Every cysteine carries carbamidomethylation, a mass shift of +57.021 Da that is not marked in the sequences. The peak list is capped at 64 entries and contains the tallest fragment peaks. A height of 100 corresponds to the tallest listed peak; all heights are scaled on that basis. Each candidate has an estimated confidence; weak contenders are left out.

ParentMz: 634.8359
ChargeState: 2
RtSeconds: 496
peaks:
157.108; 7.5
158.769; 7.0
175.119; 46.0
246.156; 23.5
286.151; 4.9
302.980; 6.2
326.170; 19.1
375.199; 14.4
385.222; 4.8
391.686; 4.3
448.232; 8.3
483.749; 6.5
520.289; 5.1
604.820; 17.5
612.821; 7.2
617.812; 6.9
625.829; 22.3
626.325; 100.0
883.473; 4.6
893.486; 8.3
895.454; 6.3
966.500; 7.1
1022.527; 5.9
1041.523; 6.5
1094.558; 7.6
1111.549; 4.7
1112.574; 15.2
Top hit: RATQGHMIAQR
Confidence: 99%
Other possibilities: none
Modifications: none
Share of listed intensity explained: 69%
Backbone bonds with an ion: 7 of 10
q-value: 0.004
Protein match: Proteasome subunit beta (prcB, Q0RLT7)
Taxon: Frankia alni
Order not fixed by the main ion series: T3-H6
Marked peaks: y1-H2O 157.108 | y1 175.119 | y2-NH3 286.151 | b6²⁺ 326.170 | b7²⁺ 391.686 | b8²⁺ 448.232 | b9²⁺ 483.749 | p-H2O²⁺ 625.829 | p-NH3²⁺ 626.325 | b8 895.454 | b9 966.500 | y9 1041.523 | b10 1094.558 | y10 1112.574

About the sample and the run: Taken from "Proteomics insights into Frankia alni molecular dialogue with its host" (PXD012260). The sample derives from Frankia alni ACN14a. Sample details: strain: ACN14a. The peptides come from proteins digested with trypsin. Recorded on Q Exactive.